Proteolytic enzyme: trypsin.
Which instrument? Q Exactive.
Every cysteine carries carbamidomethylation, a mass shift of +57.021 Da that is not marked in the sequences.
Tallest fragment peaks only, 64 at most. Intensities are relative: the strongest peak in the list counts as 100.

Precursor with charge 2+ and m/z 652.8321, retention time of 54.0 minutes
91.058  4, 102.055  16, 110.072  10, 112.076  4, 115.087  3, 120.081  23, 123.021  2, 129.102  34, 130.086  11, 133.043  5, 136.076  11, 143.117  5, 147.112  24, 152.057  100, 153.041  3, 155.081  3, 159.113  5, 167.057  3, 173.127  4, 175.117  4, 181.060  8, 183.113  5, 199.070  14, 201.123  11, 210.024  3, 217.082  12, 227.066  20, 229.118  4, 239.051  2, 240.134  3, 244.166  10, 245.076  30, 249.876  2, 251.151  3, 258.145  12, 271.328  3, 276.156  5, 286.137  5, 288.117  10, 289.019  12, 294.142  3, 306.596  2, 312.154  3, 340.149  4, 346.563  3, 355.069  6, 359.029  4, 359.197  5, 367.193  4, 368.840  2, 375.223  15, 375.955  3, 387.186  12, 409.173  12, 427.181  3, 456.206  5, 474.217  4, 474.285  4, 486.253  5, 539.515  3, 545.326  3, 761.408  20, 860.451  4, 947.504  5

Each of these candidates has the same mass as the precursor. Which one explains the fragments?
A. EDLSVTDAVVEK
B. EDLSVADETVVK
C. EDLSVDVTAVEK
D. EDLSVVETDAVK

Result: A, EDLSVTDAVVEK. For the b and y ions, the match counts are 8 for A, 4 for B, 6 for C and 4 for D.

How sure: very strong
What each peak is: 102.06 -> a1, 129.10 -> y1-H2O, 130.09 -> y1-NH3, 147.11 -> y1, 217.08 -> a2, 227.07 -> b2-H2O, 245.08 -> b2, 258.15 -> y2-H2O, 276.16 -> y2, 286.14 -> DAV internal, 288.12 -> TDA internal, 340.15 -> b3-H2O, 375.22 -> y3, 387.19 -> VTDA internal, 427.18 -> b4-H2O, 474.29 -> y4, 545.33 -> y5, 761.41 -> y7, 947.50 -> y9